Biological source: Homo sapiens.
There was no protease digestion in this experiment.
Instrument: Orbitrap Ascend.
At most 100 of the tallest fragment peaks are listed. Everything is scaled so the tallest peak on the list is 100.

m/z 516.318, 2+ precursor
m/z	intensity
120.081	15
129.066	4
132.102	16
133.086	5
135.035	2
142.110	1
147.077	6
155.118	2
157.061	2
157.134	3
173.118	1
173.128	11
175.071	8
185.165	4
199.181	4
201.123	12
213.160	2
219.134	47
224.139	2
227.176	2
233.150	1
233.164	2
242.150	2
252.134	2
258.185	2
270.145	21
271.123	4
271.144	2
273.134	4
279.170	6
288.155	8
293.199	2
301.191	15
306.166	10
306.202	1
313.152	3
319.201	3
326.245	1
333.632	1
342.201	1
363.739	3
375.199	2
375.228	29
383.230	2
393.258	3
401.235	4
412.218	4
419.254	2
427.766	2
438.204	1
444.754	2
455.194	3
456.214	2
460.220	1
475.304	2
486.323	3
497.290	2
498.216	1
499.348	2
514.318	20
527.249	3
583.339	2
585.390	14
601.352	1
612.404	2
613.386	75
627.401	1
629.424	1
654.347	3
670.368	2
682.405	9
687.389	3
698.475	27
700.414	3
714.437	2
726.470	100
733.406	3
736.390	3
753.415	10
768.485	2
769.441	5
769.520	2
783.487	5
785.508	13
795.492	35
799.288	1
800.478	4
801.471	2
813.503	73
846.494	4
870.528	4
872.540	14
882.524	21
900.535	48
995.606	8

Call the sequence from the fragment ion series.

For the precursor at m/z 516.318 in charge state 2+, the neutral mass is 1030.621 Da.

y ions: C-terminus first, starting mass water plus a proton (19.018):
y1 132.102: +113.084 = L/I
y2 219.134: +87.032 = S
y3 306.166: +87.032 = S
y4 419.254: +113.088 = L/I
Mass difference, last y ion to MH+: 612.37 = a gap that this step does not resolve

b series, N-terminal residue first, counted from a proton (1.007):
b? 401.235: +400.228 = a gap that this step does not resolve
b? 514.318: +113.083 = L/I
b? 613.386: +99.068 = V
b? 726.470: +113.084 = L/I
b? 813.503: +87.033 = S
b? 900.535: +87.032 = S
(MH+ - H2O) less the final b ion: 113.08 = L/I

Sequence with mass gaps: [400.228 Da]LVLSSL. Any L could be I.

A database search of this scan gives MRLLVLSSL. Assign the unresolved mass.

MRL accounts for the 400.228 gap (calc. 400.226).
Peptide mass: 1030.621 Da (calculated).

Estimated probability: 0.99
Annotated peaks:
ion	m/z
y1+	132.10
y2+	219.13
y3+	306.17
y4+	419.25
b3+	401.24
b4+	514.32
b5+	613.39
b6+	726.47
b6++	363.74
b7+	813.50
b8+	900.54
y2-H2O+	201.12
y3-H2O+	288.16
b2-NH3+	271.12
b4-NH3+	497.29
b7-H2O+	795.49
b8-H2O+	882.52
a4+	486.32
a5+	585.39
a6+	698.48
a7+	785.51
a8+	872.54
int(SS-CO)	147.08
int(SS-H2O)	157.06
int(SS)	175.07
int(LV-CO)	185.17
int(LL-CO)	199.18
int(LV)	213.16
int(LL)	227.18
int(LLV)	326.25